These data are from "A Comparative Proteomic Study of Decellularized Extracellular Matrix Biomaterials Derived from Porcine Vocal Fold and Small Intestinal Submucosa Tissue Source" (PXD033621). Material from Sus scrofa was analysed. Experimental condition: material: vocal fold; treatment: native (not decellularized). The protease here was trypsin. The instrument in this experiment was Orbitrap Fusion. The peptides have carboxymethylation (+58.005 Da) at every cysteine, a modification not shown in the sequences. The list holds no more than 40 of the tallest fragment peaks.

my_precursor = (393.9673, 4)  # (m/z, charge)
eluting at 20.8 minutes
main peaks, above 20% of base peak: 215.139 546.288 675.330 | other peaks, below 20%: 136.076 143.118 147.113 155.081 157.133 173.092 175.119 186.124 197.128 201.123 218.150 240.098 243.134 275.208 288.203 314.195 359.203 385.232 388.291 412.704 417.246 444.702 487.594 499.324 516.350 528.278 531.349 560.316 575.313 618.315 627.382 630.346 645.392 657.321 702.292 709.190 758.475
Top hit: IAEKDEEIEQLKK - fairly confident, 90%
Molecular formula: C68H117N17O25
Mass error: -0.4 ppm
Explained intensity: 15%
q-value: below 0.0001
Observed mass: 1571.840 Da
Labelled peaks:
m/z 147.11: y1
m/z 275.21: y2
m/z 388.29: y3
m/z 516.35: y4
m/z 645.39: y5
m/z 758.48: y6
m/z 630.35: y10++
m/z 499.32: y4-NH3
m/z 627.38: y5-H2O
m/z 314.20: y5-H2O++
m/z 157.13: a2